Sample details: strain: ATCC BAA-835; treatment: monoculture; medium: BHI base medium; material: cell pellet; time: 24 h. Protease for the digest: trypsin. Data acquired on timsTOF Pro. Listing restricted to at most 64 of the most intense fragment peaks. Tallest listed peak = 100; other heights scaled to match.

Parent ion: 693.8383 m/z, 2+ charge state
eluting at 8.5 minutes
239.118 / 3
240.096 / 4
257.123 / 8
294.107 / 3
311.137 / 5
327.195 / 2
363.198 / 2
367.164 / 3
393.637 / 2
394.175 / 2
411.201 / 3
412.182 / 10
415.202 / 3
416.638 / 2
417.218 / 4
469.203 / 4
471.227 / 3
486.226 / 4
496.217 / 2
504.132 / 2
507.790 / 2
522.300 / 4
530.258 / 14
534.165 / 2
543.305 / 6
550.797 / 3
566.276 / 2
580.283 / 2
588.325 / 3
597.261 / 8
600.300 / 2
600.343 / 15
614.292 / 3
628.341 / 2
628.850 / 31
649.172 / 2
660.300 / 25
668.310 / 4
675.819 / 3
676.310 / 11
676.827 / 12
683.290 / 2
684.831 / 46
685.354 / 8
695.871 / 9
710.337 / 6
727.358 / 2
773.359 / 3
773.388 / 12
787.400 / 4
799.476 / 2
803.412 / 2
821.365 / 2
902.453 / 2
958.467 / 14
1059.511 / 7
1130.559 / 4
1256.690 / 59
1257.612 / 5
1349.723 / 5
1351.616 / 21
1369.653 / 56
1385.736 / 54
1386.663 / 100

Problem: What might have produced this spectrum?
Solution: QQATGQLENNQR (prob. 99%)

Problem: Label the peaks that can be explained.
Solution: 239.118 [b2-18], 240.096 [b2-17], 257.123 [b2], 311.137 [b3-17], 411.201 [b4-18], 412.182 [b4-17], 417.218 [y3], 469.203 [b5-17], 471.227 [y8-17^2+], 486.226 [b5], 530.258 [y9^2+], 597.261 [b6-17], 614.292 [b6], 660.300 [y5], 684.831 [p-18^2+], 710.337 [b7-17], 727.358 [b7], 773.388 [y6], 958.467 [y8], 1059.511 [y9], 1130.559 [y10], 1386.663 [p]

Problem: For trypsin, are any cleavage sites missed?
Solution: Count: 0.

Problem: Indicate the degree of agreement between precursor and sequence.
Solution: That is an error of -2.0 ppm, since the calculated m/z is 693.8397.

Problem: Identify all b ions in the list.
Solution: b2, b5, b6 and b7.